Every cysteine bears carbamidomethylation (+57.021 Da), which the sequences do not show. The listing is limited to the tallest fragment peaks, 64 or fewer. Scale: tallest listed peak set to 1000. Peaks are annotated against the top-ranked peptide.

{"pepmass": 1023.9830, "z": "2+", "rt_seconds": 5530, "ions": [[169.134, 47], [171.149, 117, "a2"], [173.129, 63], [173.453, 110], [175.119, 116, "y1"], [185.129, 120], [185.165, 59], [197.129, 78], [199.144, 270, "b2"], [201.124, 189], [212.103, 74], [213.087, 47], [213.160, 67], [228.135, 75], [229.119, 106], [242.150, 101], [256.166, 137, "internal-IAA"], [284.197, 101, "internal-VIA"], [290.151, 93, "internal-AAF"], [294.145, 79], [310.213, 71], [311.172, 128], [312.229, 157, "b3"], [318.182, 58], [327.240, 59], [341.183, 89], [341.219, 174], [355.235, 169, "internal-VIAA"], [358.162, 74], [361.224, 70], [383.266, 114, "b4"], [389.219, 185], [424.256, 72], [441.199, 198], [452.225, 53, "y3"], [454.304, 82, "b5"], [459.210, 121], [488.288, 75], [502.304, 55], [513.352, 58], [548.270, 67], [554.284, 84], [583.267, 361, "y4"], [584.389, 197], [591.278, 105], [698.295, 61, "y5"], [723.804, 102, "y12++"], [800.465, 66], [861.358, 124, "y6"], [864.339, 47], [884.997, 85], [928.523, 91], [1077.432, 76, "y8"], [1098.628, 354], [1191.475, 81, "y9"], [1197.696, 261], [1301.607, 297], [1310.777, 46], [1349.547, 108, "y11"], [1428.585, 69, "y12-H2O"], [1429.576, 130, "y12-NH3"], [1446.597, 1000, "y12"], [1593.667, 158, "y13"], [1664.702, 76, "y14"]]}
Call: VVIAAFPGTNSEYDMYNR (almost certain, 99%)
PTMs: none
Molecular formula: C91H135N23O29S
Calculated mass: 2045.9517 Da
Bonds covered: 13 of 17
Species: Fusobacterium nucleatum
Measured neutral mass: 2045.951 Da

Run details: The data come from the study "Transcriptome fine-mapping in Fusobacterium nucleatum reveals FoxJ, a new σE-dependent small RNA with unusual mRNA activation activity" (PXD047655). The sample under study is from Fusobacterium nucleatum subsp. nucleatum ATCC 23726. Conditions of this sample: strain: ATCC 23726; material: cells; genome: NZ_CP028109.1. The digestion used trypsin. Fragment spectra were generated by HCD and measured on Orbitrap Fusion.